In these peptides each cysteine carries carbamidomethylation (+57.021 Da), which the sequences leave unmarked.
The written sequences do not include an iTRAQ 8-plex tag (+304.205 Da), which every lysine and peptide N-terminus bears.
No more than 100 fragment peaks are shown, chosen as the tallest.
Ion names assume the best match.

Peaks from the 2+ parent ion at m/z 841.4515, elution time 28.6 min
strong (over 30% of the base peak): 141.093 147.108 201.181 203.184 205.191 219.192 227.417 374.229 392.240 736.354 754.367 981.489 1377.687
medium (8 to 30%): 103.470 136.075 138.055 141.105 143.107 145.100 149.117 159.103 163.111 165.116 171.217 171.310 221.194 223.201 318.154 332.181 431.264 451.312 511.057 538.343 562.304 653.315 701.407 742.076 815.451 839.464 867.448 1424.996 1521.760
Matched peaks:
- 136.075: Imm-Y
- 392.240: b1
- 451.312: y1
- 538.343: y2
- 653.315: b3
- 701.407: y3
- 736.354: b4-H2O
- 754.367: b4
- 815.451: y4
- 867.448: b5
- 981.489: b6
Top hit: STCTINYSK
Reliability: 99%
Could also be: n/a
PTMs: only the fixed ones | Elemental formula: C58[13C]14H120N18[15N]2O23S | Theoretical neutral mass: 1680.8966 Da | Error: -4.9 ppm | Bond coverage: 7 of 8 | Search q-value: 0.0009 | Source protein: Alpha-aminoadipic semialdehyde dehydrogenase (ALDH7A1, A0A452DWP9) | Observed mass: 1680.888 Da

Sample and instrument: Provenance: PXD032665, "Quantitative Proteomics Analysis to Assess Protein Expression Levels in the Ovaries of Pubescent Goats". The sample was sourced from Capra hircus. Sample details: strain: Anhui white goat; material: ovary; itraq mix: prepubertal and pubertal ovaries. Digestion: trypsin. Spectra were acquired on Q Exactive HF.